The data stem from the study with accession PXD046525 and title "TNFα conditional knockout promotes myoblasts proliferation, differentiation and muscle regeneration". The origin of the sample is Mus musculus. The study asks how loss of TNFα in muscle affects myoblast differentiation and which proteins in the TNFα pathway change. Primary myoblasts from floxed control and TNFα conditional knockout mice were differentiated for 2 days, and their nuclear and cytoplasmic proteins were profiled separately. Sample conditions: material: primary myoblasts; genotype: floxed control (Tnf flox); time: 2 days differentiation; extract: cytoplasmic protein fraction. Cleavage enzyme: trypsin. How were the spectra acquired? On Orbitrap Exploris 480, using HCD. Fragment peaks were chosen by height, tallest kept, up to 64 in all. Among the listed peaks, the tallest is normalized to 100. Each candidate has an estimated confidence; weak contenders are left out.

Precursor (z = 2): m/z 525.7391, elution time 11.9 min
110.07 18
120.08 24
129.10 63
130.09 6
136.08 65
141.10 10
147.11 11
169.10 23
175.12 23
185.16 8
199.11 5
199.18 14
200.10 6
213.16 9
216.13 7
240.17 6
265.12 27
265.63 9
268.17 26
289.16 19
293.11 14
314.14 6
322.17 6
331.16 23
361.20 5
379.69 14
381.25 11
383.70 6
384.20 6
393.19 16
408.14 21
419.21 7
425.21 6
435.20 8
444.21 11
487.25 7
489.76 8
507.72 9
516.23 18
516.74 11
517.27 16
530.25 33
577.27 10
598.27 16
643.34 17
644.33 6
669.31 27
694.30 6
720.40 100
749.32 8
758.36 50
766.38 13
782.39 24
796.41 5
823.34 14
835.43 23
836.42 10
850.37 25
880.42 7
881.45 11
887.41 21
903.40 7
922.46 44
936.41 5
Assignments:
- immonium H, 110.07
- immonium Y, 136.08
- y1, 175.12
- a2, 265.12
- y4^2, 265.63
- b2, 293.11
- y5^2, 322.17
- y6^2, 379.69
- y3, 393.19
- b3, 408.14
- y7-H2O^2, 435.20
- y7^2, 444.21
- y4, 530.25
- y5, 643.34
- y6, 758.36
- y7, 887.41
Sequence: YEDIHSMR - 0.99
Molecular formula: C44H67N13O15S
Calculated mass: 1049.4600 Da
Mass error: +3.4 ppm
Bond coverage: 6 of 7
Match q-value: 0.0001
Species: Mus musculus
Precursor neutral mass: 1049.464 Da
Further peaks fit a co-eluting peptide: KSDPVVSYR [z=2] - b2 216.13, b3 331.16, y3 425.21, y6 720.40, y7 835.43, y8 922.46